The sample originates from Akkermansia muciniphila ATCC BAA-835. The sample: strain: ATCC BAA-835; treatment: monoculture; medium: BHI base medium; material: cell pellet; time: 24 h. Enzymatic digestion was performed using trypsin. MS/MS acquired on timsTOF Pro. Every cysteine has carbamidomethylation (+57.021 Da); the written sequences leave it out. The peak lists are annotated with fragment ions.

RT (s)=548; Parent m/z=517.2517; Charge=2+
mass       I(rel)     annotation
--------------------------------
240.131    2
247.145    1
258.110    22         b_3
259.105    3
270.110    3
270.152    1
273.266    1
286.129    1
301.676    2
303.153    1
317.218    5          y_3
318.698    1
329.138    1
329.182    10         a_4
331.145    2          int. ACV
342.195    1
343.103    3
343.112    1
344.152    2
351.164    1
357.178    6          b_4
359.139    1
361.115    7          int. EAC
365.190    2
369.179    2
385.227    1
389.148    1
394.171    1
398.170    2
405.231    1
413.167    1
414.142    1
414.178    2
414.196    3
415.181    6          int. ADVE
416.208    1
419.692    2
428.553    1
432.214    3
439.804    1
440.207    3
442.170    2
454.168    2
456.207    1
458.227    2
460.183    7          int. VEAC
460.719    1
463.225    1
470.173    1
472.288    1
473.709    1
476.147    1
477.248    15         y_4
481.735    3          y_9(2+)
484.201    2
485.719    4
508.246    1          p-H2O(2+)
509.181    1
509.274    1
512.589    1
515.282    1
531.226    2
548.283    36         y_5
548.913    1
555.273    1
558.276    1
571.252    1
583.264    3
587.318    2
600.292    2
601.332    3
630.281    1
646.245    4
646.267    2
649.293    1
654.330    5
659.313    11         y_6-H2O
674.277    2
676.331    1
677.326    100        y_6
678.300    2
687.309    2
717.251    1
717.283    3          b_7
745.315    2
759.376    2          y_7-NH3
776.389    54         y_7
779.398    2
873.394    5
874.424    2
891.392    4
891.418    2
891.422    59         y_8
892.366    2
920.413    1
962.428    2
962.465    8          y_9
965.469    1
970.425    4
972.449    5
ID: AADVEACVAK
Probability correct: 0.99
Also possible: -
Molecular formula: C42H72N12O16S
Precursor mass error: -2.1 ppm
Explained intensity: 70%
Protein: UDP-N-acetylmuramoylalanine--D-glutamate ligase (murD, B2UPV8)
Position in protein: 383-392
Order not fixed by the main ion series: V8-K10